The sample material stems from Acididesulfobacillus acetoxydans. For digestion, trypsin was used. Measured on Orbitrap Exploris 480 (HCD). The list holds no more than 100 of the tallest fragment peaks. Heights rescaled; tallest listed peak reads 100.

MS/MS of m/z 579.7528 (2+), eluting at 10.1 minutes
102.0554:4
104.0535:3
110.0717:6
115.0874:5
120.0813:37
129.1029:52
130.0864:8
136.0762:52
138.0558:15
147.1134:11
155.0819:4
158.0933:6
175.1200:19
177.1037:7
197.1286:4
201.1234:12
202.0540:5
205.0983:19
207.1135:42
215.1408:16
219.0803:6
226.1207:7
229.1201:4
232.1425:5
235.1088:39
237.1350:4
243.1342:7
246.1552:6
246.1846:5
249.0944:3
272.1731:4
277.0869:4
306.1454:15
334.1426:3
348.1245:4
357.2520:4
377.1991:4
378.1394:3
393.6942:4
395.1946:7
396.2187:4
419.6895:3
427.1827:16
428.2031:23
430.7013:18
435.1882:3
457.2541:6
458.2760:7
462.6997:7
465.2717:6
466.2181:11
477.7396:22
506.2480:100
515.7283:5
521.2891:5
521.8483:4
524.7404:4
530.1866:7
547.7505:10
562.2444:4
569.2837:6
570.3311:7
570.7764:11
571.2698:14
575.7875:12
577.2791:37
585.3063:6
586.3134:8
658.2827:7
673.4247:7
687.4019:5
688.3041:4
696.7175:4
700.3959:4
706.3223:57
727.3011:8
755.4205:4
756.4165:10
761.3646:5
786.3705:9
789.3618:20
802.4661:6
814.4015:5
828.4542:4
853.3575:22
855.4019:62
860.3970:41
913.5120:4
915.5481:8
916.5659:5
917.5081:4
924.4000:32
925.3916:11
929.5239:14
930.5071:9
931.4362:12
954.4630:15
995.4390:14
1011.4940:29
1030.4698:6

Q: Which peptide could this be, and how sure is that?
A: YAAM[Oxidation]EAEMAR (confident, 99%)

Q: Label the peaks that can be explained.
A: 102.06 is imm E, 104.05 is imm M, 136.08 is imm Y, 158.09 is y1-NH3, 175.12 is y1, 207.11 is a2, 235.11 is b2, 246.16 is y2, 306.15 is b3, 348.12 is int. AM[Oxidation]E, 377.20 is y3, 427.18 is y7^2, 430.70 is y8-CH4SO^2, 462.70 is y8^2, 506.25 is y4, 547.75 is p-CH4SO^2, 577.28 is y5, 688.30 is y6-H2O, 706.32 is y6, 789.36 is y7-CH4SO, 853.36 is y7, 860.40 is y8-CH4SO, 924.40 is y8, 931.44 is y9-CH4SO, 995.44 is y9

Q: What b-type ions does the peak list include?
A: b2 and b3.

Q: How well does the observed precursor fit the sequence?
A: Compared with the calculated m/z (579.7495), the error amounts to +5.6 ppm.